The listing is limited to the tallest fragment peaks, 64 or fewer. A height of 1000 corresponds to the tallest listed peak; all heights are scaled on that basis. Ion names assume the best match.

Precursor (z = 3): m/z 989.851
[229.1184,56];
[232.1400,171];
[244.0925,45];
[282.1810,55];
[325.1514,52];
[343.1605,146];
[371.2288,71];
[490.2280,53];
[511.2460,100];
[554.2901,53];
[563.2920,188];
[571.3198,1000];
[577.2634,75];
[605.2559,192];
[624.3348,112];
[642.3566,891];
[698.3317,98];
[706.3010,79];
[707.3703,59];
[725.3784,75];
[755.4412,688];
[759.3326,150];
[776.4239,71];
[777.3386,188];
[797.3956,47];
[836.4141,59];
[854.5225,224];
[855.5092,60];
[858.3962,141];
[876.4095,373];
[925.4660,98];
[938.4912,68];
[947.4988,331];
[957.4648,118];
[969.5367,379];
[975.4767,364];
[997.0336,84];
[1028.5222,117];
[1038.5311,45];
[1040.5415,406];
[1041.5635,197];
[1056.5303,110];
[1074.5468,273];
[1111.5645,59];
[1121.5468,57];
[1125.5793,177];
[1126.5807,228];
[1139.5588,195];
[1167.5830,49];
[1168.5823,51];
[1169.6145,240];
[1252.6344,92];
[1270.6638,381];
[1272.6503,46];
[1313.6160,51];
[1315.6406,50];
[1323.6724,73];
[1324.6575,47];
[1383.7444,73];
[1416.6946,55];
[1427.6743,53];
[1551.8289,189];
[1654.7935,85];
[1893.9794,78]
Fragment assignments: y2 +GR = 232.14, y5 +PLE = 571.32, y6 +A = 642.36, y7 +L = 755.44, y9 +DV = 969.54, y11 +EA = 1169.61, y12 +T = 1270.66, y13 +L = 1383.74, y15 +PA = 1551.83, y15 2+ = 776.42, y19 = 1893.98, y19 2+ = 947.50, y20 2+ +V = 997.03, b6 = 605.26, b7 +T = 706.30, b8 +A = 777.34, b9 +V = 876.41, b10 +V = 975.48, b11 +V = 1074.55, b13 +PT = 1272.65, b15 +GS = 1416.69, y5-NH3 = 554.29, y19-H2O 2+ = 938.49, b8-H2O = 759.33, b9-H2O = 858.40, b10-H2O = 957.46, b11-H2O = 1056.53, a6 = 577.26, internal-GEG = 244.09, internal-PAL = 282.18, internal-GEGV = 343.16, internal-VTAV = 371.23
Peptide call: DFGEGVTAVVVPTGSPALTEADVLAPLEGR
How sure: 0.99
PTMs: none | Formula: C131H211N33O45 | Calculated monoisotopic mass: 2966.5237 Da | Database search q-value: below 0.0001 | From protein: AMP-dependent synthetase and ligase (Pden_1719, A1B2S2) | Observed mass: 2966.531 Da

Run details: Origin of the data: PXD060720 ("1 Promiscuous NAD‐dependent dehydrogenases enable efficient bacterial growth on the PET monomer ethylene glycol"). The sample was taken from Paracoccus denitrificans SD1. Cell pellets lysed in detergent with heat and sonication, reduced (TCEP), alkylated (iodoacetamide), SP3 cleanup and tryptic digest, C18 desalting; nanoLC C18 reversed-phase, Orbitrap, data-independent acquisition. Sample conditions: material: cells. Peptides were produced with trypsin as the protease. Note that the data were acquired on Orbitrap Exploris 480 with HCD fragmentation.